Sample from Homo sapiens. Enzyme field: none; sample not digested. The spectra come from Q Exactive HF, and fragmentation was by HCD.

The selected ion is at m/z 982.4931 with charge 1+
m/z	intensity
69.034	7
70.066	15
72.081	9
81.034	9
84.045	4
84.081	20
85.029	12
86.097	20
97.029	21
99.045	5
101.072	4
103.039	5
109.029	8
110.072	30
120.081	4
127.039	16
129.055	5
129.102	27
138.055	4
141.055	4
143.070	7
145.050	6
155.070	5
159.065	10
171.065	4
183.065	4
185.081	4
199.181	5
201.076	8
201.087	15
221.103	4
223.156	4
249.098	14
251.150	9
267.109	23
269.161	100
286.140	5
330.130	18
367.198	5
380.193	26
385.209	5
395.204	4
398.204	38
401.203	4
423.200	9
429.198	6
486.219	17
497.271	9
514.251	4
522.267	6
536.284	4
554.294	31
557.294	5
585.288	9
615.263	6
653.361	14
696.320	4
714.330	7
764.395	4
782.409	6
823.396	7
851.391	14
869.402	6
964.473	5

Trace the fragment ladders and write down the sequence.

Since the precursor at m/z 982.4931 has charge 1+, its neutral mass is 981.486 Da.

The y series is read from the C-terminus and starts from water plus a proton (19.018):
y2 269.161: +250.143 = possibly H + L/I (order not shown)
y3 398.204: +129.043 = E
y4 497.271: +99.067 = V
y5 554.294: +57.023 = G
y6 653.361: +99.067 = V
y7 782.409: +129.048 = E
Delta mass, final y ion to intact peptide (MH+): 200.08 = possibly A + E (order not shown)

b series read N-terminus first; origin at a proton (1.007):
b2 201.087: +200.080 = possibly A + E, or C + P (order not shown)
b3 330.130: +129.043 = E
b4 429.198: +99.068 = V
b5 486.219: +57.021 = G
b6 585.288: +99.069 = V
b7 714.330: +129.042 = E
b8 851.391: +137.061 = H
Delta mass, final b ion to full peptide (MH+ minus water): 113.09 = L/I

Sequence with mass gaps: [200.080 Da]EVGVEHL. Mass does not tell L from I, so L stands for either.

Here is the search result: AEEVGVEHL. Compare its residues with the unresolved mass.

- AE: calculated 200.080, observed 200.080
Total: 981.477 Da calculated, 981.486 Da from the precursor.

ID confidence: 0.99
Identified fragments: 269.161 = y2; 398.204 = y3; 497.271 = y4; 554.294 = y5; 653.361 = y6; 782.409 = y7; 201.087 = b2; 330.130 = b3; 429.198 = b4; 486.219 = b5; 585.288 = b6; 714.330 = b7; 851.391 = b8; 251.150 = y2-H2O; 380.193 = y3-H2O; 536.284 = y5-H2O; 764.395 = y7-H2O; 696.320 = b7-H2O; 401.203 = a4; 557.294 = a6; 823.396 = a8; 964.473 = parent-H2O; 249.098 = int. EH-H2O; 267.109 = int. EH; 286.140 = int. EVG; 385.209 = int. EVGV; 423.200 = int. GVEH; 72.081 = immonium V; 84.045 = immonium E-H2O; 86.097 = immonium L/I; 110.072 = immonium H